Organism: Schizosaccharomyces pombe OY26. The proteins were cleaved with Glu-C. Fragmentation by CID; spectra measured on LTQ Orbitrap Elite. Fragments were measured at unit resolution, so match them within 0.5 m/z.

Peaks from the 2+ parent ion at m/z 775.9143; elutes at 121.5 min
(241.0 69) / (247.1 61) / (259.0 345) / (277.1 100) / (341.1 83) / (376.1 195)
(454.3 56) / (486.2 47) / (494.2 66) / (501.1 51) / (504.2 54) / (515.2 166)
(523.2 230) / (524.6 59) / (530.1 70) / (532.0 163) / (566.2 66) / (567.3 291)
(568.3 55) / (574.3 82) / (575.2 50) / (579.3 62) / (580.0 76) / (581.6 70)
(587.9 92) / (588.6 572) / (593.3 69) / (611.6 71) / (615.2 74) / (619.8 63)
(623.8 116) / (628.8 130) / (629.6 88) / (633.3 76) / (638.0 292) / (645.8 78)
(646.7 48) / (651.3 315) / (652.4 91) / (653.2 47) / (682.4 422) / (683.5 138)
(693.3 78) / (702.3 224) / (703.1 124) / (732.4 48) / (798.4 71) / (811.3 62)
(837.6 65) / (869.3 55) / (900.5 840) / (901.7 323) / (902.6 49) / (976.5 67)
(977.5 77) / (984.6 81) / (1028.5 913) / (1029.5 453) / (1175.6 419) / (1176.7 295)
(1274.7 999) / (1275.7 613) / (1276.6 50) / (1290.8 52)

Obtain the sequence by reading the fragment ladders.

Charge 2+ and m/z 775.9143 put the neutral mass of the precursor at 1549.814 Da.

With water plus a proton (19.018) as the starting point, the y ladder from the C-terminus reads:
y2 277.1: +258.1 = maybe E + E
y3 376.1: +99.0 = V
y4 523.2: +147.1 = F
y5 651.3: +128.1 = K/Q
y6 798.4: +147.1 = F
y7 869.3: +70.9 = A
From the final y ion to the full peptide (MH+): 681.5 = an unread stretch

b series from the N-terminal end, starting value H+ (1.007):
b? 341.1: +340.1 = an unread stretch
b? 454.3: +113.2 = L/I
b? 567.3: +113.0 = L/I
b? 682.4: +115.1 = D
b? 900.5: +218.1 = tentatively A + F, or A + M(+15.99), or M + S, order unknown
b? 1028.5: +128.0 = K/Q
b? 1175.6: +147.1 = F
b? 1274.7: +99.1 = V
Difference between MH+ less water and the last b ion: 258.1 = maybe E + E

These steps get as far as [340.1 Da]LLDAF(K/Q)FV[258.1 Da], leaving the gaps open. Read L as L or I.

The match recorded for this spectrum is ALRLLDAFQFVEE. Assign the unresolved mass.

340.1 = ALR (calculated 340.222)
258.1 = EE (calculated 258.085)
The peptide's calculated mass is 1549.814 Da.

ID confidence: 0.99
Labelled peaks:
y2-H2O: 259.0
y2: 277.1
b3: 341.1
y3: 376.1
b4: 454.3
y4: 523.2
b5: 567.3
b5 13C: 568.3
b10^2: 588.6
b11-H2O^2: 628.8
b11^2: 638.0
y5: 651.3
y5 13C: 652.4
b6: 682.4
b6 13C: 683.5
b12^2: 702.3
y6: 798.4
y7: 869.3
b8: 900.5
b9: 1028.5
b9 13C: 1029.5
b10: 1175.6
b10 13C: 1176.7
b11: 1274.7
b11 13C: 1275.7